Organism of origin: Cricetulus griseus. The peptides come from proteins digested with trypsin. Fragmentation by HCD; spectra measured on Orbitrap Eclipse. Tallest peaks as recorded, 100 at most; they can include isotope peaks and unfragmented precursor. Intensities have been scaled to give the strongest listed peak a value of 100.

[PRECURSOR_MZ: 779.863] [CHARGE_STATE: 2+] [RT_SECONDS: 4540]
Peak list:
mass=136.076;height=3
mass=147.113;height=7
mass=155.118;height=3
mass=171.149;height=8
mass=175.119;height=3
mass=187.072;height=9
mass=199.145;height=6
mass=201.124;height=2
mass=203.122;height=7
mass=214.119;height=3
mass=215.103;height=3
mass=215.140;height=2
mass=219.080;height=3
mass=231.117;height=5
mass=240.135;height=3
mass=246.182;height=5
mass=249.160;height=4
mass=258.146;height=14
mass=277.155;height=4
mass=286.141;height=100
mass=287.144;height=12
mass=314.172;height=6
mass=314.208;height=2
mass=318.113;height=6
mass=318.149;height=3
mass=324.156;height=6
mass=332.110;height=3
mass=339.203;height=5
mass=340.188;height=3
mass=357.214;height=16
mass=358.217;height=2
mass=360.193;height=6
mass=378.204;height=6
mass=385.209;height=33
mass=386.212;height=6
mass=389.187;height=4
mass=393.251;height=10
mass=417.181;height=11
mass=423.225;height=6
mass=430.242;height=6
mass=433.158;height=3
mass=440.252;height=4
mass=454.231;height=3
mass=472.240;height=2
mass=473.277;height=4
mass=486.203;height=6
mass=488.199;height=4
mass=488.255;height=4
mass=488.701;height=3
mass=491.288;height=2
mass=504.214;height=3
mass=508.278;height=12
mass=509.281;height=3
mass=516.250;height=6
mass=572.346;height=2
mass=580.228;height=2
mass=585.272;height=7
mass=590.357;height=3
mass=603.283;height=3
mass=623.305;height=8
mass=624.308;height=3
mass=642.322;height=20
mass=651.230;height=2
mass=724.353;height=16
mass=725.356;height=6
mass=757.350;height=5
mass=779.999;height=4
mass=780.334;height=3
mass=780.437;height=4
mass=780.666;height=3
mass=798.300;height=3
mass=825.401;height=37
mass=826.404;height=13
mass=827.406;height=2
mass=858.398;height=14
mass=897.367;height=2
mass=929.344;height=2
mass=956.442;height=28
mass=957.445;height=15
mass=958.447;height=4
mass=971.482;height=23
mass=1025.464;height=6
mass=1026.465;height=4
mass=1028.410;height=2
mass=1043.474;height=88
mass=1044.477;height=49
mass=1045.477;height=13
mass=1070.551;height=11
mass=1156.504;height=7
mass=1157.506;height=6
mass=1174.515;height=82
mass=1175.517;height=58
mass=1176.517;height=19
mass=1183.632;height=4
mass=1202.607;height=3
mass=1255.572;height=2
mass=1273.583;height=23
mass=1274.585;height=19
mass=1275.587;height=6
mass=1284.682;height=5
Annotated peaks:
- y1+ +K, 147.113
- y2+ +V, 246.182
- y3+ +F, 393.251
- y4+ +D, 508.278
- y5+ +D, 623.305
- y6+ +T, 724.353
- y7+ +T, 825.401
- y8+ +M, 956.442
- y9+ +S, 1043.474
- y10+ +M, 1174.515
- y11+ +V, 1273.583
- b2+ +AD, 187.072
- b3+ +V, 286.141
- b4+ +V, 385.209
- b5+ +M, 516.250
- b6+ +S, 603.283
- y9-H2O+, 1025.464
- y10-H2O+, 1156.504
- y11-H2O+, 1255.572
- b6-H2O+, 585.272
- a3+, 258.146
- a4+, 357.214
- a5+, 488.255
- VV-CO internal, 171.149
- VV internal, 199.145
- VM-CO internal, 203.122
- DV internal, 215.103
- MS internal, 219.080
- VM internal, 231.117
- DVV internal, 314.172
- VMS internal, 318.149
- TDD internal, 332.110
- TTDD internal, 433.158
- b3+ iso1, 287.144
- a4+ iso1, 358.217
- b4+ iso1, 386.212
- y4+ iso1, 509.281
- y5+ iso1, 624.308
- y6+ iso1, 725.356
- y7+ iso1, 826.404
- y7+ iso2, 827.406
- y8+ iso1, 957.445
- y8+ iso2, 958.447
- y9-H2O+ iso1, 1026.465
- y9+ iso1, 1044.477
- y9+ iso2, 1045.477
- y10-H2O+ iso1, 1157.506
- y10+ iso1, 1175.517
- y10+ iso2, 1176.517
- y11+ iso1, 1274.585
- y11+ iso2, 1275.587
Peptide matches:
- ADVVMSMTTDDFVK (0.99)
Theoretical neutral mass: 1557.7055 Da | Share of listed intensity explained: 77% | Measured neutral mass: 1557.711 Da | Residues whose order the peaks leave open: A1-D2